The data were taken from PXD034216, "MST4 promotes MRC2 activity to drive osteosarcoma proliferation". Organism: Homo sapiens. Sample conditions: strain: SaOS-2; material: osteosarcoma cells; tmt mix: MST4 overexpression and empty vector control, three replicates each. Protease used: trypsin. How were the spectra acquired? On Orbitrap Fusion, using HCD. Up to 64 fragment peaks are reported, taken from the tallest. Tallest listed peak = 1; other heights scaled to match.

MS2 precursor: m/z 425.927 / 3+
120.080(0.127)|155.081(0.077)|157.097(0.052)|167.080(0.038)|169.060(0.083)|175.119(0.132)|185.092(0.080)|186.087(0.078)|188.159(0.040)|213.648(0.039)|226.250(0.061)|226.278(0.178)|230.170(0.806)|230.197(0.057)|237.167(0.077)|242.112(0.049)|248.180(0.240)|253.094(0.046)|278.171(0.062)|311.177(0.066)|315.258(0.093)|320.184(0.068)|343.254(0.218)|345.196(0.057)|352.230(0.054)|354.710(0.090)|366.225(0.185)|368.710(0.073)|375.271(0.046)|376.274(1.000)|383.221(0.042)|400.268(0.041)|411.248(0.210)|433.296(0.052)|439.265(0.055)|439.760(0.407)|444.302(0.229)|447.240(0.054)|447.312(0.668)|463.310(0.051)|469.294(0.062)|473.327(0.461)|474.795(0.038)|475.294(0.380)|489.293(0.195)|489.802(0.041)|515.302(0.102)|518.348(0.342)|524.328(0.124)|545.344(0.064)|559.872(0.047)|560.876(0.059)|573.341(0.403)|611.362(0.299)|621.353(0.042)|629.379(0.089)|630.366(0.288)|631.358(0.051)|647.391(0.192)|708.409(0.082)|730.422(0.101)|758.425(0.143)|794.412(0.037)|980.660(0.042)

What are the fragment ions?
tag ion = 230.170 | a1 = 315.258 | b1 = 343.254 | y1 = 376.274 | b2 = 444.302 | y2 = 447.312 | y3 = 518.348 | a3 = 545.344 | b3 = 573.341 | y4-NH3 = 629.379 | b4 = 630.366 | b5 = 758.425

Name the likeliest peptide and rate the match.
(tmt)-ITEGQAAK(tmt) [99%]

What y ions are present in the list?
y1, y2 and y3.

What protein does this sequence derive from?
tRNA-splicing endonuclease subunit Sen34 (TSEN34, Q9BSV6), residues 116 to 123.

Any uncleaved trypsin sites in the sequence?
None present.